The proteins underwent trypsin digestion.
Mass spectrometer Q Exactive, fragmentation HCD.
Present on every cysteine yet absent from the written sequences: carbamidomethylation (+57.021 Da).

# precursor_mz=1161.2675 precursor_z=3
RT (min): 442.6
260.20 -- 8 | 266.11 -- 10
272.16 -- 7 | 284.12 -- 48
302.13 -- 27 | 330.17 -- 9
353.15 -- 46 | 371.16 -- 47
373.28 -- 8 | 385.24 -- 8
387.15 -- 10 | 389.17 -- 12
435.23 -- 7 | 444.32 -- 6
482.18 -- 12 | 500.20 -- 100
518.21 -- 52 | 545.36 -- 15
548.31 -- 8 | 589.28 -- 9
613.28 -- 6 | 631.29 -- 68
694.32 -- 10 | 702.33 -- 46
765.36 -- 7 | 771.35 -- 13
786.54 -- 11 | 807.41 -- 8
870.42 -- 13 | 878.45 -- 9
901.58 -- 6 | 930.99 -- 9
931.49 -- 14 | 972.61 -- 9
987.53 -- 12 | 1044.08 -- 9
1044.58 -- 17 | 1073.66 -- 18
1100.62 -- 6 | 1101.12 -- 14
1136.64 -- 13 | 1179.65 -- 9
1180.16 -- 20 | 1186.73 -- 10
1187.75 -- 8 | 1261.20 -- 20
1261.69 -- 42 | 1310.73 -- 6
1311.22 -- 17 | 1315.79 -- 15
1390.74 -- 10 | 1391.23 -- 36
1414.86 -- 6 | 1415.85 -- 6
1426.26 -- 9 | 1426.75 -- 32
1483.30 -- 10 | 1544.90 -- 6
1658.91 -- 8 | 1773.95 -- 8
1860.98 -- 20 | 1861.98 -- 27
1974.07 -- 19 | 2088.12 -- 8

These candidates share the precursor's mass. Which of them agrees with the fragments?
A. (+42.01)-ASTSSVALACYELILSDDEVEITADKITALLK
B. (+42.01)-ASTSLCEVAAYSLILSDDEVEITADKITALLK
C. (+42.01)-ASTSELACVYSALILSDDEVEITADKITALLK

Candidate C. Ion matches (b and y): 21 for A, 22 for B and 29 for C.

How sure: near certain, 99%
Peak assignments:
- 260.20: y2
- 373.28: y3
- 444.32: y4
- 545.36: y5
- 786.54: y7
- 901.58: y8
- 972.61: y9
- 1073.66: y10
- 1186.73: y11
- 1315.79: y12
- 1414.86: y13
- 1658.91: y15
- 1773.95: y16
- 1860.98: y17
- 930.99: y17 2+
- 1974.07: y18
- 987.53: y18 2+
- 1044.08: y19 2+
- 1100.62: y20 2+
- 1179.65: y22 2+
- 1261.20: y23 2+
- 1310.73: y24 2+
- 1390.74: y25 2+
- 1426.26: y26 2+
- 302.13: b3
- 389.17: b4
- 518.21: b5
- 631.29: b6
- 702.33: b7
- 284.12: b3-H2O
- 371.16: b4-H2O
- 500.20: b5-H2O
- 613.28: b6-H2O
- 272.16: internal SAL
- 330.17: internal SEL
- 385.24: internal SALI
- 435.23: internal YSAL
- 931.49: y17 2+ isotope
- 1044.58: y19 2+ isotope
- 1101.12: y20 2+ isotope
- 1180.16: y22 2+ isotope
- 1311.22: y24 2+ isotope
- 1861.98: y17 isotope